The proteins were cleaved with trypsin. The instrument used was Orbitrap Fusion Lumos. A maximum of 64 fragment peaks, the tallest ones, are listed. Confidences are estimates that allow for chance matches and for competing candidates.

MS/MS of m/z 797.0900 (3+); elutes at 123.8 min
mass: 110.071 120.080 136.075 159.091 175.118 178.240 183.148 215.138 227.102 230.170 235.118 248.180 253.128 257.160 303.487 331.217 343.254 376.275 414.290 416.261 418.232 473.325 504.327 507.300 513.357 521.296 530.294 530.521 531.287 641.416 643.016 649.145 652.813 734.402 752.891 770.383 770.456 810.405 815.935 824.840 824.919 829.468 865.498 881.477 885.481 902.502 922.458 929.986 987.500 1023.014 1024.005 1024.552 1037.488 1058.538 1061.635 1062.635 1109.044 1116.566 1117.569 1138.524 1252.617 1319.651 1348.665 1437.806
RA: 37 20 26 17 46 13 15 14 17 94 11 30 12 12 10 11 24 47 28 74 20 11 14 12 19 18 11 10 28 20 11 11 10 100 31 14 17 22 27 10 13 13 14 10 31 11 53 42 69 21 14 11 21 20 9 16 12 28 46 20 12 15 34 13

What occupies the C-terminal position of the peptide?
Arginine, R.

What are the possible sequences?
(tmt)-LAVQEDRPITDYLDDAAVR [very high]

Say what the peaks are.
734.402 is b11(2+) | 230.170 is intact tag | 416.261 is y4 | 987.500 is b15(2+) | 922.458 is y8 | 175.118 is y1 | 929.986 is b14(2+) | 1348.665 is y12 | 752.891 is y13(2+) | 885.481 is b6 | 531.287 is y5 | 414.290 is b2 | 815.935 is b12(2+) | 136.075 is immonium Y | 343.254 is b1 | 810.405 is y14(2+) | 1037.488 is y9 | 1023.014 is b16(2+) | 641.416 is b4 | 1138.524 is y10 | 1058.538 is b17(2+) | 513.357 is b3 | 521.296 is b7(2+) | 770.456 is b5 | 1024.005 is y18(2+) | 215.138 is internal-IT | 257.160 is y2-NH3 | 1024.552 is b7-NH3

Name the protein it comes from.
Tubulin-specific chaperone D (TBCD, A0ABI7WK70), residues 635 to 653.

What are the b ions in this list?
b1, b2, b3, b4, b5, b6, b7, b11, b12, b14, b15, b16 and b17.

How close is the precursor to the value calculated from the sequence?
The calculated m/z comes out at 797.0902, for an error of -0.3 ppm.